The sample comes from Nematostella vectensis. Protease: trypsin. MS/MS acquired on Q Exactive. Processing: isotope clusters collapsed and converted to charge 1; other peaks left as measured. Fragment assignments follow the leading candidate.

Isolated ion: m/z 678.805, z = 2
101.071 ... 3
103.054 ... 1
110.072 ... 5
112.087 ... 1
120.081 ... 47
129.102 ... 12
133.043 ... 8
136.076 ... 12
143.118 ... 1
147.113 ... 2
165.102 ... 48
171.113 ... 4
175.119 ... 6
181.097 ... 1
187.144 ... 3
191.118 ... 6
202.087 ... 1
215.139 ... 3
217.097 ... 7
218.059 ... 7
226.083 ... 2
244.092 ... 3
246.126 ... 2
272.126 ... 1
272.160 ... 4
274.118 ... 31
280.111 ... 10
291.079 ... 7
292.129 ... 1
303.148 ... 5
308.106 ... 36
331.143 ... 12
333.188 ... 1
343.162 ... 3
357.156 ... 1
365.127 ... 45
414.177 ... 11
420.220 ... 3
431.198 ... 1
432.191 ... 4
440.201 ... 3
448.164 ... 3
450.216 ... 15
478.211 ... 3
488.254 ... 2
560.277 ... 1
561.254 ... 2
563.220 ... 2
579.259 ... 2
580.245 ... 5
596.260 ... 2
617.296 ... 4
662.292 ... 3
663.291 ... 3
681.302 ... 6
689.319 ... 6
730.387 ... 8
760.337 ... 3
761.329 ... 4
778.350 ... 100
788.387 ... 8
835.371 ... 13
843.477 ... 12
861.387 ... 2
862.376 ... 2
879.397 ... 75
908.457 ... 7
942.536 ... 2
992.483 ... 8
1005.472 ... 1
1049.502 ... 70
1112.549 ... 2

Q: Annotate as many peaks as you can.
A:
* 175.119 = y1 +R
* 333.188 = y3 +TG
* 420.220 = y4 +S
* 580.245 = y5 +C[Carbamidomethyl]
* 681.302 = y6 +T
* 778.350 = y7 +P
* 879.397 = y8 +T
* 440.201 = y8++
* 992.483 = y9 +I
* 1049.502 = y10 +G
* 308.106 = b2 +FC[Carbamidomethyl]
* 365.127 = b3 +G
* 478.211 = b4 +I
* 579.259 = b5 +T
* 563.220 = y5-NH3
* 663.291 = y6-H2O
* 760.337 = y7-H2O
* 761.329 = y7-NH3
* 861.387 = y8-H2O
* 862.376 = y8-NH3
* 431.198 = y8-H2O++
* 596.260 = y11-H2O++
* 561.254 = b5-H2O
* 280.111 = a2
* 450.216 = a4
* 143.118 = internal GI-CO
* 171.113 = internal GI
* 187.144 = internal IT-CO
* 215.139 = internal IT
* 218.059 = internal C[Carbamidomethyl]G
* 272.160 = internal GIT
* 331.143 = internal C[Carbamidomethyl]GI
* 432.191 = internal C[Carbamidomethyl]GIT
* 112.087 = Imm-R-NH3
* 120.081 = Imm-F
* 133.043 = Imm-C(cam)

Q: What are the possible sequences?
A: FC[Carbamidomethyl]GITPTC[Carbamidomethyl]STGR 99%

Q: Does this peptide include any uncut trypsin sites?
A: No, none.